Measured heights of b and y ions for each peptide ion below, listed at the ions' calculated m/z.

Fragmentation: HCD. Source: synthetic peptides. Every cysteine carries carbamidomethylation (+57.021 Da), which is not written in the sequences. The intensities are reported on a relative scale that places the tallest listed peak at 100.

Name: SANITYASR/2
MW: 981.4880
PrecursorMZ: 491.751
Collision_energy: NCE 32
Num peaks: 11
159.076 21 b2
175.119 10 y1
262.151 3 y2
273.119 18 b3
333.188 11 y3
386.203 1 b4
496.251 31 y4
597.299 100 y5
710.383 25 y6
824.426 31 y7
895.463 2 y8

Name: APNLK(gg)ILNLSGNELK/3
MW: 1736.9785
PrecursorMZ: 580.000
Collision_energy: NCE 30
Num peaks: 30
147.113 6 y1
169.097 7 b2
260.197 11 y2
283.140 6 b3
319.685 4 b5^2
324.172 2 y6^2
376.227 4 b6^2
380.714 4 y7^2
389.239 2 y3
396.224 9 b4
432.769 2 b7^2
437.735 2 y8^2
489.790 5 b8^2
494.277 2 y9^2
503.282 4 y4
546.332 4 b9^2
560.304 34 y5
638.362 16 b5
647.336 100 y6
671.888 5 y11^2
728.430 2 y12^2
751.446 21 b6
760.420 33 y7
785.452 2 y13^2
833.978 2 y14^2
864.530 8 b7
874.463 35 y8
978.573 7 b8
987.547 9 y9
1100.631 3 y10

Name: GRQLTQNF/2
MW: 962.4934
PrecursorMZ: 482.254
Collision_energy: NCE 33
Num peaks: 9
166.086 62 y1
214.130 10 b2
278.664 7 b5^2
280.129 27 y2
342.188 32 b3
455.272 73 b4
556.320 73 b5
684.379 100 b6
798.422 58 b7

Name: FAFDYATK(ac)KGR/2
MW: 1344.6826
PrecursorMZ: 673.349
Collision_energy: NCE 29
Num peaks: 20
175.119 4 y1
219.113 50 b2
232.140 15 y2
351.716 3 y6^2
360.235 15 y3
366.181 6 b3
433.248 28 y7^2
481.208 18 b4
490.762 20 y8^2
530.341 14 y4
564.296 100 y9^2
599.814 45 y10^2
631.389 39 y5
644.271 3 b5
702.426 57 y6
715.309 2 b6
865.489 50 y7
980.516 53 y8
1127.584 41 y9
1198.621 6 y10

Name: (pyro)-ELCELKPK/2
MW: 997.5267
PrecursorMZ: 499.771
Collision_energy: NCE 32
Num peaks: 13
147.113 15 y1
225.123 11 b2
244.166 100 y2
372.261 45 y3
385.154 62 b3
387.713 46 y6^2
444.255 3 y7^2
485.345 31 y4
514.197 37 b4
614.387 35 y5
627.281 3 b5
774.418 22 y6
852.428 4 b7

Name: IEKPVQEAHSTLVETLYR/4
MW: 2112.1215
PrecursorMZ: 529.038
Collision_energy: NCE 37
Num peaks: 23
175.119 68 y1
243.134 25 b2
276.661 4 y4^2
338.182 70 y2
371.229 6 b3
451.266 50 y3
516.777 19 b9^2
552.314 100 y4
560.293 14 b10^2
610.817 18 b11^2
645.346 7 y11^2
667.359 17 b12^2
681.357 86 y5
780.425 17 y6
781.415 10 b14^2
823.431 3 y14^2
871.957 3 y15^2
893.509 7 y7
895.488 4 b8
1000.526 3 y17^2
1032.547 3 b9
1081.589 4 y9
1220.627 4 b11

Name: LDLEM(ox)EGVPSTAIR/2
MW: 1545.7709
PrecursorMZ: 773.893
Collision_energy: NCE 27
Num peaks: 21
175.119 4 y1
229.118 4 b2
288.203 2 y2
342.202 5 b3
359.240 2 y3
460.288 2 y4
471.245 5 b4
538.774 3 y10^2
547.320 2 y5
603.295 2 y11^2
618.280 4 b5
644.373 100 y6
659.837 2 y12^2
743.441 6 y7
747.323 4 b6
800.462 23 y8
804.344 4 b7
903.413 9 b8
929.505 14 y9
1076.541 13 y10
1205.583 4 y11